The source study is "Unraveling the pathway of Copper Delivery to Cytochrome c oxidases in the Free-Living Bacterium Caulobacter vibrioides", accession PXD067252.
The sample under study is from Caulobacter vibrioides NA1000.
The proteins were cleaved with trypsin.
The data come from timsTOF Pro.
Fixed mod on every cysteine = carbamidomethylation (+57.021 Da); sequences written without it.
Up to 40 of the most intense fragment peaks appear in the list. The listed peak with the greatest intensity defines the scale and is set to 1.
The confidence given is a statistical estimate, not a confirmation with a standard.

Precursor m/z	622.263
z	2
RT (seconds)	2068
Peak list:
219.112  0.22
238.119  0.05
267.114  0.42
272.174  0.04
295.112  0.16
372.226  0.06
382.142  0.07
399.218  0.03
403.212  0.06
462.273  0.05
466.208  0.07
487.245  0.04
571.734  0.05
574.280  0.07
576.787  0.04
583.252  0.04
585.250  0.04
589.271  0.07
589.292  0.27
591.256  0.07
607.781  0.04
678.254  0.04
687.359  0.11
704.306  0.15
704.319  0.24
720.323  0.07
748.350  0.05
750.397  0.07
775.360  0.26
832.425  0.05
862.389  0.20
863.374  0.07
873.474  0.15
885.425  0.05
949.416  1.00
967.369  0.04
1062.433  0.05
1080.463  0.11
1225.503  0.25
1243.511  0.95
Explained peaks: y2+ (272.174), y3+ (403.212), y4+ (589.292), y5+ (704.319), y6+ (775.360), y7+ (862.389), y8+ (949.416), y9+ (1080.463), b2+ (295.112), b3+ (382.142), y8-H2O++ (466.208), a2+ (267.114)
Peptide: YMSSADWMPR (99%)
Mods: none | Chemical formula: C54H78N14O16S2 | Monoisotopic mass: 1242.5162 Da | Bonds covered: 8 of 9 | Cleavage: one end was not made by the enzyme | Order taken from the database: P9-R10